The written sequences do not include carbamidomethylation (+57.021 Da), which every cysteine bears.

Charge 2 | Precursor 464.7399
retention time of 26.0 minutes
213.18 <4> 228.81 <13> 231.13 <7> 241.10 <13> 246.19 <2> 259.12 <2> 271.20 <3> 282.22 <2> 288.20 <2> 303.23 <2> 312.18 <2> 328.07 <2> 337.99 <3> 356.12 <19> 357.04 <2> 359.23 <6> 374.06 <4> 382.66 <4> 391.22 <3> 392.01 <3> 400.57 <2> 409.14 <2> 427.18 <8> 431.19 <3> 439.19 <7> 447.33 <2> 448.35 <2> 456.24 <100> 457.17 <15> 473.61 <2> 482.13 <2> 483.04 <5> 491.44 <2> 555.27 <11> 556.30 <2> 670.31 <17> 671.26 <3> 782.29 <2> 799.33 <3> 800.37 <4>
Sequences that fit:
#1 EEDVPAIR - 0.99
Monoisotopic mass: 927.4662 Da
Mass error: -1.0 ppm
Bond coverage: 6 of 7
Precursor neutral mass: 927.465 Da
Ions assigned: 228.81 [y4(2+)], 231.13 [a2], 241.10 [b2-H2O], 259.12 [b2], 271.20 [y2-NH3], 288.20 [y2], 356.12 [b3-H2O], 359.23 [y3], 374.06 [b3], 439.19 [y4-NH3], 456.24 [y4], 457.17 [y4 M+1], 555.27 [y5], 556.30 [y5 M+1], 670.31 [y6], 671.26 [y6 M+1], 782.29 [y7-NH3], 799.33 [y7]

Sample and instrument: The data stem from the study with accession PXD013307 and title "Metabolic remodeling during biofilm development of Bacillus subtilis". The sample originates from Bacillus subtilis subsp. subtilis NCIB 3610 = ATCC 6051 = DSM 10. Time-resolved study of metabolic remodeling during pellicle biofilm development in Bacillus subtilis, combining metabolomics, transcriptomics and proteomics. Biofilm cells were sampled at time points from 8 to 32 hours of growth; these runs are proteomic analyses of late biofilm time points. Sample details: strain: NCIB 3610; material: pellicle biofilm cells; time: 28 h. The sample was digested using trypsin. Fragmentation | HCD. Fragment tolerance: 0.5 m/z.